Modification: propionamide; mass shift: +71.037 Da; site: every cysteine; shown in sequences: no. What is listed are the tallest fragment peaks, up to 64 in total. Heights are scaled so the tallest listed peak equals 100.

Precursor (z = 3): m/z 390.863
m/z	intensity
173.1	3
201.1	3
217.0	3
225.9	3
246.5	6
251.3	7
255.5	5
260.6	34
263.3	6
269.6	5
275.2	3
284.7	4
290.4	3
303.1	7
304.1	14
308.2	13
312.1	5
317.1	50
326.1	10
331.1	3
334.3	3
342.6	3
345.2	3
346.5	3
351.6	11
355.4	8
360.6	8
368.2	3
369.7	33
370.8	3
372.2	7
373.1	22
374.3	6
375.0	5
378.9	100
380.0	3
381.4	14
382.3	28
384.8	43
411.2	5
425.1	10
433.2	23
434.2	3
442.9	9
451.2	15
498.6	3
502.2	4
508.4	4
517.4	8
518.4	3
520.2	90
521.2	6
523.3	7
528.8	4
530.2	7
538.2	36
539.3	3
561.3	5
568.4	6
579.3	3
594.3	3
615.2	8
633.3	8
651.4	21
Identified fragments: 304.1 -> y2+ +ER, 433.2 -> y3+ +E, 520.2 -> y4+ +S, 633.3 -> y5+ +L, 317.1 -> y5++, 360.6 -> y6++ +S, 517.4 -> y9++ +LEA, 451.2 -> b4+, 538.2 -> b5+ +S, 269.6 -> b5++, 651.4 -> b6+ +L, 326.1 -> b6++, 369.7 -> b7++ +S, 502.2 -> y4-H2O+, 308.2 -> y5-H2O++, 351.6 -> y6-H2O++, 260.6 -> y4++ or b5-H2O++, 384.8 -> prec-H2O+++, 521.2 -> y4+ M+1, 539.3 -> b5+ M+1
What it could be:
1) HLEASLSEER	99%
Modifications: none
Molecular formula: C48H79N15O19
Share of listed intensity explained: 55%
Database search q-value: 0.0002
Order taken from the database: L2-A4, E9-R10

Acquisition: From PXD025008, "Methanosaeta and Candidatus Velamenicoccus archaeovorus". Proteolytic enzyme: trypsin. Spectra were acquired by CID fragmentation; the instrument was LTQ Orbitrap Velos. Expect fragment mass errors of up to 0.5 m/z.